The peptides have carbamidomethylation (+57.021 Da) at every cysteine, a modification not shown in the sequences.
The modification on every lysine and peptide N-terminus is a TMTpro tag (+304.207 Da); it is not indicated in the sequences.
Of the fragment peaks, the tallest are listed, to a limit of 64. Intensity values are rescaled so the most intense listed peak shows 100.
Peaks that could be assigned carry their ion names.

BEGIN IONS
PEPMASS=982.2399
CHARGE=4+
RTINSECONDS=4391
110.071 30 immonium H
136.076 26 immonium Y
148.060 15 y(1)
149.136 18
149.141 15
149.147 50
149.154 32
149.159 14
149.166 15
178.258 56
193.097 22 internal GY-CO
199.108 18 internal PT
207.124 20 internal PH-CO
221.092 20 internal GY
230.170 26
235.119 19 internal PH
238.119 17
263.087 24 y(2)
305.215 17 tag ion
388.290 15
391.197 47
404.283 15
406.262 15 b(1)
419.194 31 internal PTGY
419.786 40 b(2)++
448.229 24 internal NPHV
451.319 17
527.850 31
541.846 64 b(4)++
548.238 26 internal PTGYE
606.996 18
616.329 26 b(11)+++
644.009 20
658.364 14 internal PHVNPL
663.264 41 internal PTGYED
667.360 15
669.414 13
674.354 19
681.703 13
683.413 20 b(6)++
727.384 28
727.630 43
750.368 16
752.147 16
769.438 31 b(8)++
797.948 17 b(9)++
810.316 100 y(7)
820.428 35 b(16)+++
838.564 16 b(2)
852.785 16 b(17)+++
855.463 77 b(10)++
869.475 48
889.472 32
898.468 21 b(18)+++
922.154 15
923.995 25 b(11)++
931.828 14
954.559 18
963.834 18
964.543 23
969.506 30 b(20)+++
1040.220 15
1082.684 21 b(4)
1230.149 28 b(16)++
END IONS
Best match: TKPFPWGDGN(deam)HTLFHNPHVNPLPTGYEDE
Match confidence: good
Formula: C168[13C]14H259N41[15N]4O52 | Monoisotopic mass: 3924.9357 Da | Mass error: -1.3 ppm | Intensity explained: 55% | Bonds covered: 15 of 28 | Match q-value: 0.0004 | Protein: Cytochrome c oxidase subunit 6A1, mitochondrial (Cox6a1, P43024) | Neutral mass: 3924.930 Da

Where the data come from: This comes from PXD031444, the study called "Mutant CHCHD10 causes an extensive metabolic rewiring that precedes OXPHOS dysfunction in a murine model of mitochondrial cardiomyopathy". The sample derives from Mus musculus. Recorded for this sample: material: heart. Protease used: trypsin. Note that the data were acquired on Orbitrap Fusion Lumos with HCD fragmentation.